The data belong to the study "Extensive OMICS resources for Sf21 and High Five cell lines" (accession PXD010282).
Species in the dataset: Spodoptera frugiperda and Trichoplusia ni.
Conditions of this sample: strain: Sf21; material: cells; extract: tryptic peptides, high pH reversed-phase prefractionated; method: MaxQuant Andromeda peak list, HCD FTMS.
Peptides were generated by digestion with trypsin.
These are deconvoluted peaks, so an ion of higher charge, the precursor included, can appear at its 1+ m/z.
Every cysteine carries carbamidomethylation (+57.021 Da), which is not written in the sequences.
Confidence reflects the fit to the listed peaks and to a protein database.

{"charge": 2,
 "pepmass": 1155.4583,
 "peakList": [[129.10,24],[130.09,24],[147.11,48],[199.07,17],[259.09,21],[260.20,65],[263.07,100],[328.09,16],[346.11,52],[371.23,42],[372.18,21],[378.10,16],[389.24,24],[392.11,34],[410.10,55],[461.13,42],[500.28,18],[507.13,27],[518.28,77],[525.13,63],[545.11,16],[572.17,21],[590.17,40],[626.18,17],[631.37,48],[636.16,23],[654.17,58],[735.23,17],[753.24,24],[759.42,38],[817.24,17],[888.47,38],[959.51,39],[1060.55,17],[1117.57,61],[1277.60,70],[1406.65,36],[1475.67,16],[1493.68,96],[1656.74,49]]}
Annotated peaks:
* 129.10 = y1-18
* 130.09 = y1-17
* 147.11 = y1
* 199.07 = b2-64
* 259.09 = internal EE
* 260.20 = y2
* 263.07 = b2
* 346.11 = b3-64
* 371.23 = y3-18
* 372.18 = internal IEE
* 378.10 = internal DM(+15.99)D
* 389.24 = y3
* 392.11 = internal M(+15.99)DE
* 410.10 = b3
* 461.13 = b4-64
* 518.28 = y4
* 525.13 = b4
* 590.17 = b5-64
* 626.18 = a5
* 631.37 = y5
* 636.16 = b5-18
* 654.17 = b5
* 753.24 = b6-64
* 759.42 = y6
* 817.24 = b6
* 888.47 = y7
* 959.51 = y8
* 1060.55 = y9
* 1117.57 = y10
* 1277.60 = y11
* 1406.65 = y12
* 1475.67 = y13-18
* 1493.68 = y13
* 1656.74 = y14
Putative peptide: M(+15.99)DM(+15.99)DEYSECGTAEQIEEIK [0.99]
Formula: C92H144N22O41S3; Intensity explained: 92%